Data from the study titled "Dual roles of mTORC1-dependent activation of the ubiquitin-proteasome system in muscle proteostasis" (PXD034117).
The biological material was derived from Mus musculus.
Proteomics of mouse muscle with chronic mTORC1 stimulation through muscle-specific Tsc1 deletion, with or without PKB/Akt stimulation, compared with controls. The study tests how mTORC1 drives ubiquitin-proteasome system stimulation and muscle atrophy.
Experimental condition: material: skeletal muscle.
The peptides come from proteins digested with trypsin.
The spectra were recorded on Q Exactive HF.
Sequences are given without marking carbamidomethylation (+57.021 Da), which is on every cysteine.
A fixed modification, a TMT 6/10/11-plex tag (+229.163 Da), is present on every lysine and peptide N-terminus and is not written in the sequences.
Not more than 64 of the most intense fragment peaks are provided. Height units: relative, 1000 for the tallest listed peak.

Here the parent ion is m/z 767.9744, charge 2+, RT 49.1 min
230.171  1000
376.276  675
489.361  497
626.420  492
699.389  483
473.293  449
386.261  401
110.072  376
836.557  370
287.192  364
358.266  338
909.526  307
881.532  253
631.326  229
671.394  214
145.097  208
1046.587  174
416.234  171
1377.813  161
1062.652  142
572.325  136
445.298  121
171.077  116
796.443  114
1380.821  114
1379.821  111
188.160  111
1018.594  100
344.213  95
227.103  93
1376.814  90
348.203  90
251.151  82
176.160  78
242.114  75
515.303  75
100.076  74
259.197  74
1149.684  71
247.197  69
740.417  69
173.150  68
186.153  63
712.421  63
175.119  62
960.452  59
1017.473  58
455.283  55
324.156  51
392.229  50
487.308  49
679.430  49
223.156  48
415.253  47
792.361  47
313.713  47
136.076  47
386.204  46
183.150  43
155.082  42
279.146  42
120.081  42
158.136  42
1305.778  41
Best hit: GVSPEPIHLK
Reliability: 99%
Mods: only the fixed ones
Molecular formula: C65[13C]8H121N15[15N]2O18
Calculated mass: 1533.9285 Da
Matched intensity: 71%
Bond coverage: 8 of 9
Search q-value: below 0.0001
Protein's organism: Mus musculus
Neutral mass: 1533.934 Da
Residues the ladder does not order: P4-E5
Peak assignments: 230.17 [whole tag], 376.28 [y1], 489.36 [y2], 626.42 [y3], 699.39 [b5], 473.29 [b3], 386.26 [b2], 110.07 [immonium H], 836.56 [y5], 287.19 [b1], 358.27 [a2], 909.53 [b7], 881.53 [a7], 671.39 [a5], 1046.59 [b8], 1062.65 [y7], 445.30 [a3], 796.44 [b6], 1018.59 [a8], 227.10 [int PE], 348.20 [int PIH], 251.15 [int IH], 259.20 [a1], 1149.68 [y8], 455.28 [b3-18], 324.16 [int PEP], 223.16 [int IH-28]